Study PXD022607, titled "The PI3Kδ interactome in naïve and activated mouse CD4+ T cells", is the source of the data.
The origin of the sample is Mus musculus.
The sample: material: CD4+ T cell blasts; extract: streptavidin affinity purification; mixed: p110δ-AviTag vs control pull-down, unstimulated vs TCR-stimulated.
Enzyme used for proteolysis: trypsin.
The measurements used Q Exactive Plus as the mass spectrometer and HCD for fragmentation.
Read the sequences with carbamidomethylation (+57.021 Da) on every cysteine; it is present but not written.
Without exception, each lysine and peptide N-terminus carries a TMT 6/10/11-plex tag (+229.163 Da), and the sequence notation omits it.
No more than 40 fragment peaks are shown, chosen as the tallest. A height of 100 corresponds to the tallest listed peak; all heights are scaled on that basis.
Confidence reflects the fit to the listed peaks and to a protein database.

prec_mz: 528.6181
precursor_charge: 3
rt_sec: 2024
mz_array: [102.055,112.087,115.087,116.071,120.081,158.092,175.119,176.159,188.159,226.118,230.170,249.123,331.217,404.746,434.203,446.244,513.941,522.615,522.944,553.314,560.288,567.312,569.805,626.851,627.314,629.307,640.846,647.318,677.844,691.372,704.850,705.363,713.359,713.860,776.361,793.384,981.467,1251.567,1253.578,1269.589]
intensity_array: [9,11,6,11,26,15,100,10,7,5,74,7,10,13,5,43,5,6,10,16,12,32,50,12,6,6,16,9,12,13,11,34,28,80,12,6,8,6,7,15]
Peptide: TN(deam)NSEKFER, 0.99
PTMs: deamidation on N2
Theoretical neutral mass: 1582.8357 Da
Intensity explained: 66%
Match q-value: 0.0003
Explained peaks:
175.12 → y1
226.12 → y3++
404.75 → y4++
569.81 → y7++
627.31 → y8++
331.22 → b1
446.24 → b2
560.29 → b3
647.32 → b4
776.36 → b5
567.31 → b6++
640.85 → b7++
705.36 → b8++
158.09 → y1-NH3
434.20 → y3-NH3
629.31 → b4-H2O
522.62 → prec-H2O+++
522.94 → prec-NH3+++
102.06 → immonium E
112.09 → immonium R-NH3
120.08 → immonium F
230.17 → intact tag